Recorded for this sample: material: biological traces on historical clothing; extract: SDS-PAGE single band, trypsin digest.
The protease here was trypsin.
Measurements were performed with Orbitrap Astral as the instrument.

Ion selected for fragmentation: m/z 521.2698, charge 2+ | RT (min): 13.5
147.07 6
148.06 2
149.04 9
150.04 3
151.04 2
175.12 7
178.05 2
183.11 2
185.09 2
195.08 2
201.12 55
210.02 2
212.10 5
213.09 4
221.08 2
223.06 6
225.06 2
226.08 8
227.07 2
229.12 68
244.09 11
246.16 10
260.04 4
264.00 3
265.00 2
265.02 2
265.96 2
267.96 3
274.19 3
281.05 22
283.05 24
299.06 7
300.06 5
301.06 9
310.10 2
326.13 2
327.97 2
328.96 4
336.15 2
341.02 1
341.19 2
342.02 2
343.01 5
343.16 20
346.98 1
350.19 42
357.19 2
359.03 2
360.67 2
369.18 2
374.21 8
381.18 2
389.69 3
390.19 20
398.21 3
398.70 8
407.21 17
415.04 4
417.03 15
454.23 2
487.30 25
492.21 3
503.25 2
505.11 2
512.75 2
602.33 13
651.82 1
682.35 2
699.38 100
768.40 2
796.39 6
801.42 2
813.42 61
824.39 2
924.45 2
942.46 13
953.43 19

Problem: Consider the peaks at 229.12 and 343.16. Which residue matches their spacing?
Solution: The gap is 114.04, which matches asparagine (N), residue mass 114.04.

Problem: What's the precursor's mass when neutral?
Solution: 1040.525 Da [(m/z − 1.00728) × 2].

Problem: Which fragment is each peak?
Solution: 699.38 is y6, 229.12 is b2, 813.42 is y7, 201.12 is a2, 350.19 is y6++, 487.30 is y4, 343.16 is b3, 407.21 is y7++, 602.33 is y5, 942.46 is y8, 244.09 is EN internal, 246.16 is y2, 226.08 is EN-H2O internal, 374.21 is y3, 398.70 is y7-NH3++, 175.12 is y1, 212.10 is NP internal, 213.09 is PD internal, 398.21 is y7-H2O++, 326.13 is b3-NH3, 682.35 is y6-NH3, 357.19 is y3-NH3, 185.09 is PD-CO internal, 512.75 is precursor-NH3++, 341.19 is y6-H2O++, 924.45 is y8-H2O, 454.23 is PDLQ internal

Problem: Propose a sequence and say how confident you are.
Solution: VENPDLQAR
Match confidence: very strong, 99%
Alternative assignments: nothing close

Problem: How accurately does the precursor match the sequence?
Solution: The m/z should be 521.2698 in theory, so the error is 0.0 ppm.

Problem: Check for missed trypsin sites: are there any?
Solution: None.

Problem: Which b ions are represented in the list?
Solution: b2 and b3.